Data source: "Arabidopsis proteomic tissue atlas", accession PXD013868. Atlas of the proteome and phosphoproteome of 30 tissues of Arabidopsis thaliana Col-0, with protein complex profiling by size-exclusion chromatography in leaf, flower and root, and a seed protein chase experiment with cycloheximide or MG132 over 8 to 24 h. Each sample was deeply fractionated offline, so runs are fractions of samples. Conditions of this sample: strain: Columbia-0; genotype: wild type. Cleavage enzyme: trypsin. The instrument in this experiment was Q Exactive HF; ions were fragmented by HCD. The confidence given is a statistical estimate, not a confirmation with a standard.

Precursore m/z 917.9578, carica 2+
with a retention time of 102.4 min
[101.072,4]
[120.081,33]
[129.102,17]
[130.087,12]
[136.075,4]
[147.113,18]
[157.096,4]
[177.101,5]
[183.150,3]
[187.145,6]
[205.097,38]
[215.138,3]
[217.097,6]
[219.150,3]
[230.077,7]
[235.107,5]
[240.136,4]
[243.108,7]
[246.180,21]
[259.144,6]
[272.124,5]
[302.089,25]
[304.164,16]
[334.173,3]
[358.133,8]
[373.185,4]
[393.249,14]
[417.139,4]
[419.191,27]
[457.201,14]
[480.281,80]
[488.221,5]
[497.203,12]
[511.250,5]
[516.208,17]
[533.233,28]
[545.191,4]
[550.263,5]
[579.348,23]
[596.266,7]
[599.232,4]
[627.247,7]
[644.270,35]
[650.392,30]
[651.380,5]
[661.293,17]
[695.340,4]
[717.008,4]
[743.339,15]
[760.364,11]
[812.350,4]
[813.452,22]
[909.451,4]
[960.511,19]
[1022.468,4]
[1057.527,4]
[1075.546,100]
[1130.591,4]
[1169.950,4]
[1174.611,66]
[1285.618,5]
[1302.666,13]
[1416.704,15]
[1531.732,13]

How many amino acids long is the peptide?
The peptide is 16 residues long.

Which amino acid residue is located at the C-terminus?
Lysine, written K.

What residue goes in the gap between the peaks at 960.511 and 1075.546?
For a gap of 115.035, the match is aspartate (D), with residue mass 115.027.

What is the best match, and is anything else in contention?
FGVDNQVDFYAVSFVK
Assignment confidence: 0.99

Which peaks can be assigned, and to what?
101.07 = immonium Q; 120.08 = immonium F; 129.10 = y1-H2O; 130.09 = y1-NH3; 136.08 = immonium Y; 147.11 = y1; 157.10 = internal GV; 177.10 = a2; 205.10 = b2; 230.08 = internal DN; 235.11 = internal YA; 243.11 = internal NQ; 246.18 = y2; 272.12 = internal GVD; 304.16 = b3; 334.17 = internal YAV; 358.13 = internal DNQ; 393.25 = y3; 419.19 = b4; 457.20 = internal VDNQ; 480.28 = y4; 497.20 = internal DFYA; 516.21 = b5-NH3; 533.23 = b5; 579.35 = y5; 644.27 = b6-NH3; 650.39 = y6; 661.29 = b6; 743.34 = b7-NH3; 760.36 = b7; 813.45 = y7; 909.45 = precursor-NH3++; 960.51 = y8; 1022.47 = b9; 1057.53 = y9-H2O; 1075.55 = y9; 1174.61 = y10; 1302.67 = y11; 1416.70 = y12; 1531.73 = y13